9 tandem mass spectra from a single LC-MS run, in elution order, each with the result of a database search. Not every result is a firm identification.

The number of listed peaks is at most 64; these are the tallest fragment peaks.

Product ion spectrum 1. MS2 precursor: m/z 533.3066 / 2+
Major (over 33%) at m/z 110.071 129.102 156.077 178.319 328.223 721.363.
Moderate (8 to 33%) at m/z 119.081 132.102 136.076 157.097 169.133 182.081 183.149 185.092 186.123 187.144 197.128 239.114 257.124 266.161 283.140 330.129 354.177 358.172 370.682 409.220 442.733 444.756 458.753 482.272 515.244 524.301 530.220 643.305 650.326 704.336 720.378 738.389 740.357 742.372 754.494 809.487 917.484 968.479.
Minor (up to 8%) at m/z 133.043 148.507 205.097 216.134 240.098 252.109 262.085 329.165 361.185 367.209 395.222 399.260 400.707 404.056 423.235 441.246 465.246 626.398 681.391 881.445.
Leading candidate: QQKPGQAPVL, 0.99
Monoisotopic mass: 1064.5978 Da; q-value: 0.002; Neutral mass: 1064.599 Da; Residues the ladder does not order: G5-Q6, P8-V9
Fragment annotation: 132.102 is y1, 239.114 is b2-H2O, 240.098 is b2-NH3, 257.124 is b2, 283.140 is int. PGQ, 328.223 is y3, 354.177 is int. PGQA, 361.185 is b7-NH3(2+), 367.209 is b3-H2O, 399.260 is y4, 409.220 is b8-H2O(2+), 458.753 is b9-H2O(2+), 465.246 is b4-NH3, 482.272 is b4, 524.301 is p-H2O(2+), 650.326 is b6-NH3, 681.391 is y7, 720.378 is b7-H2O, 721.363 is b7-NH3, 738.389 is b7, 809.487 is y8, 917.484 is b9-NH3

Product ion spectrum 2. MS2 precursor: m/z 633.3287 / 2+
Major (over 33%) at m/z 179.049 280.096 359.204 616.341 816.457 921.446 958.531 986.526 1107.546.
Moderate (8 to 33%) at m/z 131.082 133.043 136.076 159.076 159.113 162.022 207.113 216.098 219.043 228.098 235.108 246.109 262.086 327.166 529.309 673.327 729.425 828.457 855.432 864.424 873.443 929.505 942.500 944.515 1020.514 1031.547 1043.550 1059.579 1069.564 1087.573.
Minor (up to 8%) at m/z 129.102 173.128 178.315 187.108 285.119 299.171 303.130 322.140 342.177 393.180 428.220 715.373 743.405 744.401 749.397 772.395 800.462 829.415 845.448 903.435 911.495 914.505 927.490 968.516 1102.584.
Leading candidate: FSSQDVLRSNL, 0.85
Monoisotopic mass: 1264.6412 Da; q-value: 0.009; Neutral mass: 1264.643 Da; Residues the ladder does not order: F1-S2, D5-S9, N10-L11
Fragment annotation: 207.113 is a2, 235.108 is b2, 322.140 is b3, 816.457 is y7, 927.490 is y8-NH3, 944.515 is y8, 1020.514 is b9, 1031.547 is y9

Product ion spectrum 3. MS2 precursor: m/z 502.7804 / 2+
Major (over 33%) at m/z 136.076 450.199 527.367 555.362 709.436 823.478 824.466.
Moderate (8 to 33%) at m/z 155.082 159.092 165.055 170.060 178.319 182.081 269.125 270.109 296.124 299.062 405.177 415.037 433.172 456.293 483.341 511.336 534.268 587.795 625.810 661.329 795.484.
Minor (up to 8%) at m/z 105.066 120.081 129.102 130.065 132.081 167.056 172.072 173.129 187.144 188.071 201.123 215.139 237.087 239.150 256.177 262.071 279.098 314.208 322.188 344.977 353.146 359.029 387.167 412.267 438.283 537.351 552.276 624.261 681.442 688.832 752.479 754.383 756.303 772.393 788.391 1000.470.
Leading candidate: VRVTVPGNY, 0.99
Monoisotopic mass: 1003.5451 Da; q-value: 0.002; Neutral mass: 1003.546 Da; Residues the ladder does not order: V1-R2, V3-T4
Fragment annotation: 136.076 is imm Y, 155.082 is int. PG, 172.072 is int. GN, 173.129 is int. VT-CO, 182.081 is y1, 201.123 is int. VT, 239.150 is b2-NH3, 256.177 is b2, 269.125 is int. PGN, 279.098 is y2-NH3, 296.124 is y2, 353.146 is y3, 433.172 is y4-NH3, 438.283 is b4-H2O, 450.199 is y4, 456.293 is b4, 527.367 is a5, 537.351 is b5-H2O, 555.362 is b5, 681.442 is a7, 709.436 is b7, 795.484 is a8, 823.478 is b8

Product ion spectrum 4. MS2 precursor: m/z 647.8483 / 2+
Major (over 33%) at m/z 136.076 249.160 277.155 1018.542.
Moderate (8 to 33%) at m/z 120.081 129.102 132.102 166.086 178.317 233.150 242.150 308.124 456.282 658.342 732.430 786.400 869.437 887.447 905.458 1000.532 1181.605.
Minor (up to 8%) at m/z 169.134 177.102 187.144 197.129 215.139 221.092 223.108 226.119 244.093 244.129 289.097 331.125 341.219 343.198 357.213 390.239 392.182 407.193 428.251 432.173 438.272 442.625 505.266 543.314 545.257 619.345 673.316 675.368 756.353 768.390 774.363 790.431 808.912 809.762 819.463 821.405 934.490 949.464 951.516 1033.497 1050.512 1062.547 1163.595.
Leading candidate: LYIPPPPC(+57.02)QPL, 0.55; LYDSLGSLGVGTL, 0.15; LYIPPPPC(+57.02)PQL, 0.05
Neutral mass: 1293.682 Da
Fragment annotation for the first candidate: 132.102 is y1, 136.076 is imm Y, 226.119 is int. QP, 249.160 is a2, 277.155 is b2, 289.097 is int. C(+57.02)Q, 357.213 is y3, 390.239 is b3, 905.458 is y8, 1018.542 is y9, 1163.595 is b10, 1181.605 is y10

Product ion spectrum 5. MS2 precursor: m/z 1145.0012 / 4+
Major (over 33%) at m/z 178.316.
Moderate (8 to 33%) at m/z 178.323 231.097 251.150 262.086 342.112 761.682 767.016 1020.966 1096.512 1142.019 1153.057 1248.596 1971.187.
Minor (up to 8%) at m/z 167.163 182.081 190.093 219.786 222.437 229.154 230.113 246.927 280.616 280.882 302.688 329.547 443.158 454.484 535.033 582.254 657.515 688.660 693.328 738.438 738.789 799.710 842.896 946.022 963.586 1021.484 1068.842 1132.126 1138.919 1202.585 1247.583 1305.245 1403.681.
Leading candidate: unassigned
Neutral mass: 4575.976 Da

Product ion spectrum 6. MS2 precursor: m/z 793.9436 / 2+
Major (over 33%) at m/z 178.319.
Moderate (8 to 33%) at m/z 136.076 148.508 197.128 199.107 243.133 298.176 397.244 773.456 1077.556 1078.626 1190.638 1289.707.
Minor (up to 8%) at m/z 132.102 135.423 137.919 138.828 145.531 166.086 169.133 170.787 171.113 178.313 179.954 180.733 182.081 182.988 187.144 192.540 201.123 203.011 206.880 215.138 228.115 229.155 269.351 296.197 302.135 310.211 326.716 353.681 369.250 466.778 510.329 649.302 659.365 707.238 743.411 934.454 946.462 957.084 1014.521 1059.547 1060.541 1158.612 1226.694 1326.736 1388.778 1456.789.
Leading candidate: TPVVLPRSLDFTEL, 0.99
Monoisotopic mass: 1585.8716 Da; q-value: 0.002; Neutral mass: 1585.873 Da; Residues the ladder does not order: T1-P2, P6-D10, F11-T12
Fragment annotation: 132.102 is y1, 171.113 is a2, 199.107 is b2, 243.133 is y2-H2O, 296.197 is int. PVV, 298.176 is b3, 310.211 is int. VLP, 369.250 is a4, 397.244 is b4, 510.329 is b5, 1059.547 is y9-H2O, 1060.541 is y9-H2O M+1, 1077.556 is y9, 1078.626 is b10, 1190.638 is y10, 1289.707 is y11, 1326.736 is b12, 1388.778 is y12

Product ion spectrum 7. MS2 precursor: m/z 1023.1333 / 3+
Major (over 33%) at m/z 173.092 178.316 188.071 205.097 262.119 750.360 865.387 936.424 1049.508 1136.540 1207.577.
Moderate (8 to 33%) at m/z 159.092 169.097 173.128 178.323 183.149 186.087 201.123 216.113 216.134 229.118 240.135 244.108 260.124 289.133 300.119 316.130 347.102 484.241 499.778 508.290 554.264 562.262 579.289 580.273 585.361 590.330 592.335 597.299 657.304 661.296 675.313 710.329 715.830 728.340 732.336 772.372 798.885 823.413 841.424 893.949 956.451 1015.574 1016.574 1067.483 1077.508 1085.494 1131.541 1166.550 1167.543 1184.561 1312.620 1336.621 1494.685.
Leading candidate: GQGSGPIMLDEVQC(+57.02)TGTEASLADC(+57.02)KSLGW, 0.99
Monoisotopic mass: 3066.3733 Da; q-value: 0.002; Neutral mass: 3066.378 Da; Residues the ladder does not order: G1-Q2, G3-I7, C14-T15, G16-T17, K25-L27
Fragment annotation: 159.092 is imm W, 173.128 is int. SL-CO, 186.087 is b2, 201.123 is int. SL, 205.097 is y1, 216.134 is int. KS, 229.118 is int. LD, 244.108 is y2-H2O, 260.124 is int. TGT, 262.119 is y2, 289.133 is int. C(+57.02)K, 347.102 is int. ADC(+57.02), 579.289 is b7-H2O, 580.273 is b7-NH3, 590.330 is y5, 597.299 is b7, 710.329 is b8-H2O, 728.340 is b8, 750.360 is y6, 823.413 is b9-H2O, 841.424 is b9, 865.387 is y7, 936.424 is y8, 956.451 is b10, 1049.508 is y9, 1067.483 is b11-H2O, 1085.494 is b11, 1136.540 is y10, 1166.550 is b12-H2O, 1167.543 is b12-NH3, 1184.561 is b12, 1207.577 is y11, 1312.620 is b13, 1336.621 is y12, 1494.685 is y14

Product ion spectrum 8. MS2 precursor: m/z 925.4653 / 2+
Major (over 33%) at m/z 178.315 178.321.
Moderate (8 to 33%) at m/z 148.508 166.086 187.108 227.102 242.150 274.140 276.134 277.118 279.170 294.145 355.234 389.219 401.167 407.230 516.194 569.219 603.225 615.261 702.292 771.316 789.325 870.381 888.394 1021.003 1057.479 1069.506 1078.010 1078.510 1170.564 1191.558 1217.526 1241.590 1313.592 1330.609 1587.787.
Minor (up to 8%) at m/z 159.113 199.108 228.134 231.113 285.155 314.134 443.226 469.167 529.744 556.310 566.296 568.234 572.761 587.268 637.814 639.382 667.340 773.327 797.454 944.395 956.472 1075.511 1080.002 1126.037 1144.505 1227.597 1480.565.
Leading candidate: SVSPTDSDVSAGNILQLF, 0.99
Monoisotopic mass: 1848.9105 Da; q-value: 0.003; Neutral mass: 1848.916 Da; Residues the ladder does not order: S1-V2, P4-D6, S7-D8, S10-N13
Fragment annotation: 159.113 is a2, 166.086 is y1, 187.108 is b2, 274.140 is b3, 279.170 is y2, 285.155 is int. GNI, 314.134 is int. PTD, 355.234 is int. ILQ, 389.219 is y3-H2O, 401.167 is int. SPTD, 407.230 is y3, 516.194 is int. PTDSD, 587.268 is b6, 615.261 is int. PTDSDV, 771.316 is b8-H2O, 789.325 is b8, 870.381 is b9-H2O, 888.394 is b9, 1217.526 is b13, 1313.592 is b14-NH3, 1330.609 is b14

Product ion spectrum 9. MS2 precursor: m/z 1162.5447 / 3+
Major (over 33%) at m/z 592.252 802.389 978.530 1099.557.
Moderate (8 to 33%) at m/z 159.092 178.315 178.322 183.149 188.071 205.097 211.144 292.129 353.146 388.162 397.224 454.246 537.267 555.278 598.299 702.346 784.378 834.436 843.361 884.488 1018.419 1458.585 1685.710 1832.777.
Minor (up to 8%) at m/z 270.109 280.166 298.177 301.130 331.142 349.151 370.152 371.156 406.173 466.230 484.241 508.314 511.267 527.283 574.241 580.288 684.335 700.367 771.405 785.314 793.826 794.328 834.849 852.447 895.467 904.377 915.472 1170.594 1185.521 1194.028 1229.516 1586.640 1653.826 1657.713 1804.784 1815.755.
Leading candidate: none found
Neutral mass: 3484.612 Da

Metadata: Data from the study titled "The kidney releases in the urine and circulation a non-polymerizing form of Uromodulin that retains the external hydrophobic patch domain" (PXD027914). Source species: Homo sapiens. Experimental condition: method: Orbitrap Fusion Lumos, chymotrypsin digest, EThcD. The peptides result from digestion with chymotrypsin. Precursors were fragmented using HCD.